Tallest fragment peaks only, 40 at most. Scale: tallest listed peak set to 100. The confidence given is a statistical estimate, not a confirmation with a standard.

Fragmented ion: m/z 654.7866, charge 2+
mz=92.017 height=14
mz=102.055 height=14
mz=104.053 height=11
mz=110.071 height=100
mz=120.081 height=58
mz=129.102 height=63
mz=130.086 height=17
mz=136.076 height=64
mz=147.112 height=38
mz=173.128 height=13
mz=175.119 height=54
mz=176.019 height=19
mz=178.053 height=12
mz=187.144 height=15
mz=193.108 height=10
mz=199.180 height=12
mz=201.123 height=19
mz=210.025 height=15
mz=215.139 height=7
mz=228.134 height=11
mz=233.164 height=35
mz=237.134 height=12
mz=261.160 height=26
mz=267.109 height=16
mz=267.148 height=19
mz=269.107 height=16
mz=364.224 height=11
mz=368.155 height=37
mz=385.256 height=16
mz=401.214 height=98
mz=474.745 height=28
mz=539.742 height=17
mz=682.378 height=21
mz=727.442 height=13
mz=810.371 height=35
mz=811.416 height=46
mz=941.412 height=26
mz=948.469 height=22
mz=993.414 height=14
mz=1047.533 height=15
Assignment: TEHMFFDPER
Est. probability: 0.99
Modifications: none; Chemical formula: C58H81N15O18S; Theoretical neutral mass: 1307.5605 Da; Error: -1.4 ppm; Explained intensity: 44%; Bonds covered: 5 of 9; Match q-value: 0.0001; Neutral mass: 1307.559 Da
Fragment ions: immonium H = 110.07, y(3) = 401.21, immonium F = 120.08, y(1) = 175.12, b(3) = 368.16, y(6) = 810.37, y(7) = 941.41, y(8)++ = 539.74, int EH = 267.11, int HM = 269.11, immonium E = 102.06, immonium M = 104.05

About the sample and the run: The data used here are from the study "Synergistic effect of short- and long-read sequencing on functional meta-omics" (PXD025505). Conditions of this sample: organism: human gut metagenome; material: feces; clinical group: healthy; extract: protein fraction from sequential DNA/RNA/protein extraction, in-gel tryptic digest. Protease for the digest: trypsin. MS/MS acquired on Q Exactive HF.